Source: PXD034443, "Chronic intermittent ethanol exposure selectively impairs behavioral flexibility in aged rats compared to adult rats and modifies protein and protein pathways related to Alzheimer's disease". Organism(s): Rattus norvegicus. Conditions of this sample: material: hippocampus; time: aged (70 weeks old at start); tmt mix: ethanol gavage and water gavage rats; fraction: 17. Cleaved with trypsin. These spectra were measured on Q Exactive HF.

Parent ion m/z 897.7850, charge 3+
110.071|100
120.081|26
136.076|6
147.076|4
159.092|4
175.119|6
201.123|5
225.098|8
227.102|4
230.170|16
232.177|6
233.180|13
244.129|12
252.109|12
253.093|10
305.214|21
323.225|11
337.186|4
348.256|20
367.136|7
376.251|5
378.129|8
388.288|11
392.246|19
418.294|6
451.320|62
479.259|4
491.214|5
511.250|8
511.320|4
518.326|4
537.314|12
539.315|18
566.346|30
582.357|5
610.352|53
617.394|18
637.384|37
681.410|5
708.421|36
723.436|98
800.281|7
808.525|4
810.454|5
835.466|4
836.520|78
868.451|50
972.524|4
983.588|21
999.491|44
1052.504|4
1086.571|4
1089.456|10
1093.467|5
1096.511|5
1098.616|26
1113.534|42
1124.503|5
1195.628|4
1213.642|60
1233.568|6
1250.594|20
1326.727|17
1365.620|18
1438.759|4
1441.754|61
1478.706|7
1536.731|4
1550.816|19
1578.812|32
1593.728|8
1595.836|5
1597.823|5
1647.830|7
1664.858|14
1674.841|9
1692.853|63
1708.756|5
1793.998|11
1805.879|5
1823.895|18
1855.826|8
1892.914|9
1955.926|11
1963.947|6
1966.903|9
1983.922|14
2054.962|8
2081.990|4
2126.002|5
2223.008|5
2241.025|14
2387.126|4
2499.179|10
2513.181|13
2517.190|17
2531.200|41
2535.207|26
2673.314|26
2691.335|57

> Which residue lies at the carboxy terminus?
Residue: lysine (K).

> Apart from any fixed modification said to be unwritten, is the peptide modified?
Yes, report a TMTpro tag on the N-terminus, carbamidomethylation on C14 and a TMTpro tag on K18.

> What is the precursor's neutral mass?
2690.333 Da, i.e. (m/z − 1.00728) × 3.

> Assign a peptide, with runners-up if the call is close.
* (+304.21)-SFALLFDDIDHNMC(+57.02)AADK(+304.21) 99%

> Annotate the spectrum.
imm. H = 110.071, imm. F = 120.081, internal-DH-CO = 225.098, internal-HN = 252.109, internal-DH = 253.093, intact tag = 305.214, internal-DHN = 367.136, internal-FDD = 378.129, b1 = 392.246, y1 = 451.320, internal-LFDD = 491.214, a2 = 511.320, b2 = 539.315, y2 = 566.346, a3 = 582.357, b3 = 610.352, y3 = 637.384, y4 = 708.421, b4 = 723.436, a5 = 808.525, b5 = 836.520, y5 = 868.451, b6 = 983.588, y6 = 999.491, y7-NH3 = 1096.511, b7 = 1098.616, y7 = 1113.534, b8-H2O = 1195.628, b8 = 1213.642, y8-NH3 = 1233.568, y8 = 1250.594, b9 = 1326.727, y9 = 1365.620, b10 = 1441.754, y10 = 1478.706, a11 = 1550.816, b11 = 1578.812, y11 = 1593.728, a12 = 1664.858, b12-H2O = 1674.841, b12 = 1692.853, y12 = 1708.756, b13-H2O = 1805.879, b13 = 1823.895, y13 = 1855.826, a14 = 1955.926, b14-NH3 = 1966.903, b14 = 1983.922, b15 = 2054.962, y15 = 2081.990, b16 = 2126.002, b17-H2O = 2223.008, b17 = 2241.025, parent = 2691.335

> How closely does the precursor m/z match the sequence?
m/z (calc) = 897.7849; error = +0.1 ppm.

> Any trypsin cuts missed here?
It has none.